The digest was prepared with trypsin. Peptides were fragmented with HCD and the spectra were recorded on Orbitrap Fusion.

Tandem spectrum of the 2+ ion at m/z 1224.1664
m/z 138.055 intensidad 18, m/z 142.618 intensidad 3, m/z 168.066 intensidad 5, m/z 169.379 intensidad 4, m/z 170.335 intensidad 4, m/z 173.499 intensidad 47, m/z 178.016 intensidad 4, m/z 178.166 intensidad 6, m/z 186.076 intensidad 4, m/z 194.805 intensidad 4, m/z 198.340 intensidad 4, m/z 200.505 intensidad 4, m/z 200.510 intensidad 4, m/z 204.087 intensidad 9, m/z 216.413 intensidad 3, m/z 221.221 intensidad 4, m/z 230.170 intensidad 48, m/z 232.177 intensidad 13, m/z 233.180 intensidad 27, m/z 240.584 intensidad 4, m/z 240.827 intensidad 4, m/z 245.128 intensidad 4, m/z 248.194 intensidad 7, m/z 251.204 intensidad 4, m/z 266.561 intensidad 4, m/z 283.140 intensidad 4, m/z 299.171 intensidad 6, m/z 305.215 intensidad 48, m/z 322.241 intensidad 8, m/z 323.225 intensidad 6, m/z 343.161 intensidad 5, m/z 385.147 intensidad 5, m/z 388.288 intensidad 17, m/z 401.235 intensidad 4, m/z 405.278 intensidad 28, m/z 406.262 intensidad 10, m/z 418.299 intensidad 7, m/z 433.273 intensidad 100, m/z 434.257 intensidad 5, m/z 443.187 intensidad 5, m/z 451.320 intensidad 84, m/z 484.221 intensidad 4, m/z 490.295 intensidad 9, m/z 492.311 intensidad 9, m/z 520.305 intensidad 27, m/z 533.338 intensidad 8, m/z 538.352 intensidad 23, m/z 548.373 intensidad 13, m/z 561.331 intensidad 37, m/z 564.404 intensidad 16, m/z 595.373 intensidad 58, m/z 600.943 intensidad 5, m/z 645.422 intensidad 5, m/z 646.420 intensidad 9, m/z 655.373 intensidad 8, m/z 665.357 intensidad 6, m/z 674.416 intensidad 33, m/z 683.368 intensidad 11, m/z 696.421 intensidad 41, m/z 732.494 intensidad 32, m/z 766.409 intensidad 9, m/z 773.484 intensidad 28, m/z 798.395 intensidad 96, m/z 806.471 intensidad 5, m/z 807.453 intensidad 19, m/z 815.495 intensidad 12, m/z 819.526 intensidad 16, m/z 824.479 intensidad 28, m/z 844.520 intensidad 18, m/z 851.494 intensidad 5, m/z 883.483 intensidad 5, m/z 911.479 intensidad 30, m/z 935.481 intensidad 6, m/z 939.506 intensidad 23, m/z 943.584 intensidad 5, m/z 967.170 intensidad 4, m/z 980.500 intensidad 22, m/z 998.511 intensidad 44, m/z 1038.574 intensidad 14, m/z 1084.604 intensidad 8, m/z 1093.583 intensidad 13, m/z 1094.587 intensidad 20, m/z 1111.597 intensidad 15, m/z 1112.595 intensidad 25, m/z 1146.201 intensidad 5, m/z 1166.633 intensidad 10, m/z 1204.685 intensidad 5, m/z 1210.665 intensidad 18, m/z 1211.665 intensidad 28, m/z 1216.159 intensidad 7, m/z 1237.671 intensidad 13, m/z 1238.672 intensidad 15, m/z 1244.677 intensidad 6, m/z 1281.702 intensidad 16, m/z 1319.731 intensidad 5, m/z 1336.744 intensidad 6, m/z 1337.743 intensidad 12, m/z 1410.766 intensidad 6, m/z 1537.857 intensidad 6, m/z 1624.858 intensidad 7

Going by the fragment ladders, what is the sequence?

At charge 2+, a precursor m/z of 1224.1664 gives a neutral mass of 2446.318 Da.

y ladder as read from the C-terminus, with water plus a proton (19.018) as the base:
y1 451.320: +432.302 = K(+304.21)
y2 538.352: +87.032 = S
y3 595.373: +57.021 = G
y4 696.421: +101.048 = T
y5 824.479: +128.058 = Q
y6 939.506: +115.027 = D
y7 1038.574: +99.068 = V
y8 1166.633: +128.059 = Q
y9 1237.671: +71.038 = A
y10 1336.744: +99.073 = V
MH+ exceeds the last y ion by 1110.58, corresponding to unidentified residues

The b series goes from the N-terminus, and its starting value is a proton (1.007):
b1 433.273: +432.266 = Q with the terminal +304.21
b2 520.305: +87.032 = S
b3 683.368: +163.063 = Y
b4 798.395: +115.027 = D
b5 911.479: +113.084 = L/I
b6 998.511: +87.032 = S
b7 1111.597: +113.086 = L/I
b8 1210.665: +99.068 = V
b9 1281.702: +71.037 = A

The spectrum is assigned to [+304.2071]-QSYDISIVAQVDQTGSK[+304.2071], calculated mass 2446.320 Da. The mass differences alone cannot distinguish L from I.

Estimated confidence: 99%
Ions assigned:
299.171 int(VAQ)
305.215 intact tag
343.161 int(QVD)
405.278 a1
433.273 b1
451.320 y1
492.311 a2
520.305 b2
538.352 y2
595.373 y3
655.373 a3
665.357 b3-H2O
683.368 b3
696.421 y4
798.395 b4
806.471 y5-H2O
807.453 y5-NH3
824.479 y5
883.483 a5
911.479 b5
939.506 y6
980.500 b6-H2O
998.511 b6
1038.574 y7
1093.583 b7-H2O
1111.597 b7
1166.633 y8
1210.665 b8
1237.671 y9
1238.672 y9 M+1
1281.702 b9
1336.744 y10